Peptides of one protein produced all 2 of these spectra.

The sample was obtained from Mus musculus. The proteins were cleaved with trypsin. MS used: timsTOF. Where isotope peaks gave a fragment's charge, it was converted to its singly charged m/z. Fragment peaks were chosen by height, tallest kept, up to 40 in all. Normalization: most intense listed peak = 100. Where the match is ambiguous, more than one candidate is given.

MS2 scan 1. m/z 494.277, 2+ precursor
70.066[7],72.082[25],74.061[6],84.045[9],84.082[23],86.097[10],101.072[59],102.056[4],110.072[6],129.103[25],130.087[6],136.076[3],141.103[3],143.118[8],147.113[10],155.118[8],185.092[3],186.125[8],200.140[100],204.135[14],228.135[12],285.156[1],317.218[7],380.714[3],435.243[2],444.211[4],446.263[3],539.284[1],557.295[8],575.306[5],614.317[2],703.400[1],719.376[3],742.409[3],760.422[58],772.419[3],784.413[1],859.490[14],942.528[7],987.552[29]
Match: (+57.02)-AVGKEELGK
Confidence in the match: 0.85
Other possibilities: none found
Annotated peaks: 147.11 = y1, 204.14 = y2, 317.22 = y3, 446.26 = y4, 575.31 = y5, 703.40 = y6, 760.42 = y7, 380.71 = y7²⁺, 859.49 = y8, 228.14 = b2, 285.16 = b3, 129.10 = y1-H2O, 130.09 = y1-NH3, 186.13 = y2-H2O, 557.30 = y5-H2O, 742.41 = y7-H2O, 101.07 = a1, 200.14 = a2, 987.55 = precursor, 444.21 = int GKEE, 72.08 = immonium V, 84.05 = immonium E-H2O, 84.08 = immonium K-NH3, 86.10 = immonium L/I, 102.06 = immonium E

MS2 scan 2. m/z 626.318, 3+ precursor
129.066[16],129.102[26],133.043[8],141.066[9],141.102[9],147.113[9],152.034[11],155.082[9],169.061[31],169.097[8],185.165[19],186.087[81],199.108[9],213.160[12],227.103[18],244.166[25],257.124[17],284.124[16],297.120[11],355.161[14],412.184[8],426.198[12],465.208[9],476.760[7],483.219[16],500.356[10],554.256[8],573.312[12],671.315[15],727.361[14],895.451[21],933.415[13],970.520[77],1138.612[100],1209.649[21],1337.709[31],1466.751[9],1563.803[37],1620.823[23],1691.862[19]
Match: GQAGPEGAAPAPEEDKKPK
Confidence in the match: 0.99
Other possibilities: none found
Annotated peaks: 147.11 = y1, 244.17 = y2, 500.36 = y4, 970.52 = y8, 1138.61 = y10, 1209.65 = y11, 1337.71 = y13, 1466.75 = y14, 1563.80 = y15, 1620.82 = y16, 1691.86 = y17, 186.09 = b2, 257.12 = b3, 129.10 = y1-H2O, 476.76 = y8-H2O²⁺, 169.06 = b2-NH3, 297.12 = b4-NH3, 129.07 = int AG, 141.10 = int AP-CO, 155.08 = int GP, 169.10 = int AP, 199.11 = int PE-CO, 227.10 = int PE, 284.12 = int GPE, 355.16 = int AGPE, 426.20 = int PEGAA, 727.36 = int PEEDKK

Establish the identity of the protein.
Hypoxia up-regulated protein 1 (Hyou1, Q9JKR6).

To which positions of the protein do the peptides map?
AVGKEELGK (399-407), GQAGPEGAAPAPEEDKKPK (670-688).

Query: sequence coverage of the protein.
The sequence coverage is 28 of 999 residues, equal to 3%.